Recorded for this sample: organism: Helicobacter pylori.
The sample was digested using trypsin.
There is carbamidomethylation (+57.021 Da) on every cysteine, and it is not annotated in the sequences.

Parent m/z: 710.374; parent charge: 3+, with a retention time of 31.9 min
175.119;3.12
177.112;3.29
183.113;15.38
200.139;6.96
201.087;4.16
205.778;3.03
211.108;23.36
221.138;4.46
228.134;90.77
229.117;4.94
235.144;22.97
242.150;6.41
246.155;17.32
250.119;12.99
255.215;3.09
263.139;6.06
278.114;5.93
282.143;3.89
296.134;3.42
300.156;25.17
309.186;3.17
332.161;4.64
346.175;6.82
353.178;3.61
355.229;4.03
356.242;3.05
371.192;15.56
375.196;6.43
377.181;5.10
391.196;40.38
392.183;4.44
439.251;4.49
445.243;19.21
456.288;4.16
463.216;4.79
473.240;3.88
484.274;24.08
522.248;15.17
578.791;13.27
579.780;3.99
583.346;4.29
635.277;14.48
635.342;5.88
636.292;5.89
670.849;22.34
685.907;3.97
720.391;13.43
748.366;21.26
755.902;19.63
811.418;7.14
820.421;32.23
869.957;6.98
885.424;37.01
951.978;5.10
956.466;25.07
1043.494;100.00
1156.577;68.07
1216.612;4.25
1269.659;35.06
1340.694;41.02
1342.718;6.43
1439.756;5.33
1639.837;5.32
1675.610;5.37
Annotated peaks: 175.12 is y(1) +R, 246.16 is y(2) +A, 375.20 is y(3) +E, 635.28 is y(5) +ME, 748.37 is y(6) +I, 885.42 is y(7) +H, 956.47 is y(8) +A, 1043.49 is y(9) +S, 522.25 is y(9) 2+, 1156.58 is y(10) +I, 578.79 is y(10) 2+, 1269.66 is y(11) +L, 635.34 is y(11) 2+, 1340.69 is y(12) +A, 670.85 is y(12) 2+, 1439.76 is y(13) +V, 720.39 is y(13) 2+, 755.90 is y(14) 2+ +A, 1639.84 is y(15) +E, 820.42 is y(15) 2+, 869.96 is y(16) 2+ +V, 228.13 is b(2) +LN, 391.20 is b(3) +Y, 811.42 is y(15)-H2O 2+, 211.11 is b(2)-NH3, 473.24 is b(4)-NH3, 200.14 is a(2), 201.09 is int(EA), 229.12 is int(VE), 235.14 is int(YV-CO), 242.15 is int(AVA), 250.12 is int(NY-CO), 263.14 is int(YV), 278.11 is int(NY), 282.14 is int(VEA-H2O), 296.13 is int(SAH), 300.16 is int(VEA), 371.19 is int(EAVA), 377.18 is int(NYV), 392.18 is int(YVE), 463.22 is int(YVEA)
Peptide: LNYVEAVALISAHIMEEAR
Est. probability: 0.99
Formula: C94H153N25O29S
Backbone bonds with an ion: 16 of 18
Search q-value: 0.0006
From protein: Urease subunit alpha (ureA, P14916)
Protein's organism: Helicobacter pylori
Measured neutral mass: 2128.100 Da